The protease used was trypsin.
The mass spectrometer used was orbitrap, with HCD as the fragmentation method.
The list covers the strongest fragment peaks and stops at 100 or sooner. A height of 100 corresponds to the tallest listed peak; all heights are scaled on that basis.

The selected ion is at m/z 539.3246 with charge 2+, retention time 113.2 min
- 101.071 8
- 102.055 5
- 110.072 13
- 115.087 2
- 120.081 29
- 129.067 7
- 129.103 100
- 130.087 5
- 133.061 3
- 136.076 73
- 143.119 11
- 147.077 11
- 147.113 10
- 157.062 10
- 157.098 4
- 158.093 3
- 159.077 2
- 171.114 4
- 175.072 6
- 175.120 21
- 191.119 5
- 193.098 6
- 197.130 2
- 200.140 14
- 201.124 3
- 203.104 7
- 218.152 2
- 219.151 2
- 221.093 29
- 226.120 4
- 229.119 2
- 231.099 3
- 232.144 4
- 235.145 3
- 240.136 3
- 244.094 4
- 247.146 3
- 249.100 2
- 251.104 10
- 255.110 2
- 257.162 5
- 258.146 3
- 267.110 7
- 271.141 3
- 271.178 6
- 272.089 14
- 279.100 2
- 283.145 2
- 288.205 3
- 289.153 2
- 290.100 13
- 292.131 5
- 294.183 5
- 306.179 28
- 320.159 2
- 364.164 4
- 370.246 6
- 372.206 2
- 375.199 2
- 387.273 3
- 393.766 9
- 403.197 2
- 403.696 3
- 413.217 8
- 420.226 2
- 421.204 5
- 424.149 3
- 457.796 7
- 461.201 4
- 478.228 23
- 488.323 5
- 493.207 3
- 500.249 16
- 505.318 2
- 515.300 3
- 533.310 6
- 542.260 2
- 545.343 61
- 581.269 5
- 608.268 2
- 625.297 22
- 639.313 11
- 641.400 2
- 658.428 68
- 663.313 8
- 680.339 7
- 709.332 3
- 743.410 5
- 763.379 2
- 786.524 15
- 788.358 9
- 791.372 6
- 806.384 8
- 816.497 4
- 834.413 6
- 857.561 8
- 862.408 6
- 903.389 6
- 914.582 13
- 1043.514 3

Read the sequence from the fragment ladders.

The 2+ precursor at m/z 539.3246 corresponds to a neutral mass of 1076.635 Da.

y ions: C-terminus first, starting mass water plus a proton (19.018):
y1 175.120: +156.102 = R
y2 288.205: +113.085 = L/I
y3 387.273: +99.068 = V
y4 488.323: +101.050 = T
y5 545.343: +57.020 = G
y6 658.428: +113.085 = L/I
y7 786.524: +128.096 = K
y8 857.561: +71.037 = A
y9 914.582: +57.021 = G
From the final y ion to the whole peptide (MH+): 163.06 = Y

Here is the b series, read from the N-terminus and starting from a proton (1.007):
b2 221.093: +220.086 = possibly G + Y
b3 292.131: +71.038 = A
b4 420.226: +128.095 = K
b5 533.310: +113.084 = L/I

The spectrum is assigned to YGAKLGTVIR, calculated mass 1076.634 Da. The steps do not tell L from I, so the letters chosen there are not shown by the ladders.

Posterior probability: 99%
Labelled peaks: 136.076 Y immonium; 158.093 y1-NH3; 175.120 y1; 193.098 a2; 221.093 b2; 240.136 internal-GTV-H2O; 257.162 internal-GAK; 258.146 internal-GTV; 271.178 y2-NH3; 288.205 y2; 292.131 b3; 370.246 y3-NH3; 387.273 y3; 393.766 y7++; 403.197 b4-NH3; 420.226 b4; 457.796 y9++; 488.323 y4; 505.318 a5; 515.300 b5-H2O; 533.310 b5; 545.343 y5; 641.400 y6-NH3; 658.428 y6; 786.524 y7; 857.561 y8; 914.582 y9